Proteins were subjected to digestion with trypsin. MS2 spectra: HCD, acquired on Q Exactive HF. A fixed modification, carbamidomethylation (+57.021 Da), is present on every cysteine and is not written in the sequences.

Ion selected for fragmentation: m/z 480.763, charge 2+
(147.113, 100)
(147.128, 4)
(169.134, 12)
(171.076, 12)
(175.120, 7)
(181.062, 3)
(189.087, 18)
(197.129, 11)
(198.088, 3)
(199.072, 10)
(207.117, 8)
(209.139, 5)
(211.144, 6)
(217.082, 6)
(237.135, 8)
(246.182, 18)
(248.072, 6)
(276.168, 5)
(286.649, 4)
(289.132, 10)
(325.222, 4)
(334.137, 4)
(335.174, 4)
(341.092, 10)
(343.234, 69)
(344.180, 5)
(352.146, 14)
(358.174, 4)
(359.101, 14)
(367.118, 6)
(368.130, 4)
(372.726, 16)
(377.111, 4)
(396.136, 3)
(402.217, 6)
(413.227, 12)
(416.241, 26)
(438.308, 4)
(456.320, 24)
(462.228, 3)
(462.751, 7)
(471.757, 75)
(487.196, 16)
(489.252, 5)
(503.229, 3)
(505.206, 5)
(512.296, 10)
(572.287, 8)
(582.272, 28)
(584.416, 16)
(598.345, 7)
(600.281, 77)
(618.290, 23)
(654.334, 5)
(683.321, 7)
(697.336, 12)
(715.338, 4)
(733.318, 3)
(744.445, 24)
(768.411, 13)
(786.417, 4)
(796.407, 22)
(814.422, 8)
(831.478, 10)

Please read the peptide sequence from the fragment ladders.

The 2+ precursor at m/z 480.763 corresponds to a neutral mass of 959.511 Da.

From a start of water plus a proton (19.018), the y ions read from the C-terminal end:
y1 147.113: +128.095 = K
y2 246.182: +99.069 = V
y3 343.234: +97.052 = P
y4 456.320: +113.086 = L/I
y5 584.416: +128.096 = K
y6 744.445: +160.029 = C(+57.02)
y7 831.478: +87.033 = S
Gap from the last y ion to MH+: 129.04 = E

b series, read from the N-terminus, starting from a proton (1.007):
b2 217.082: +216.075 = possibly D + T, or E + S (order not shown)
b3 377.111: +160.029 = C(+57.02)
b4 505.206: +128.095 = K
b5 618.290: +113.084 = L/I
b6 715.338: +97.048 = P
b7 814.422: +99.084 = V
Remainder from the last b ion to MH+ minus water: 128.09 = K

The spectrum matches ESCKLPVK, whose calculated mass is 959.511 Da. Telling L from I takes more than these masses.

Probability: 0.99
Assigned peaks:
- 147.113: y1
- 246.182: y2
- 343.234: y3
- 456.320: y4
- 584.416: y5
- 744.445: y6
- 372.726: y6^2+
- 831.478: y7
- 416.241: y7^2+
- 217.082: b2
- 377.111: b3
- 505.206: b4
- 618.290: b5
- 715.338: b6
- 358.174: b6^2+
- 814.422: b7
- 325.222: y3-H2O
- 438.308: y4-H2O
- 199.072: b2-H2O
- 359.101: b3-H2O
- 487.196: b4-H2O
- 600.281: b5-H2O
- 697.336: b6-H2O
- 796.407: b7-H2O
- 189.087: a2
- 786.417: a7
- 471.757: prec-H2O^2+
- 169.134: PV-CO internal
- 197.129: PV internal
- 211.144: LP internal
- 248.072: SC internal
- 289.132: CK internal
- 402.217: CKL internal
- 489.252: SCKL internal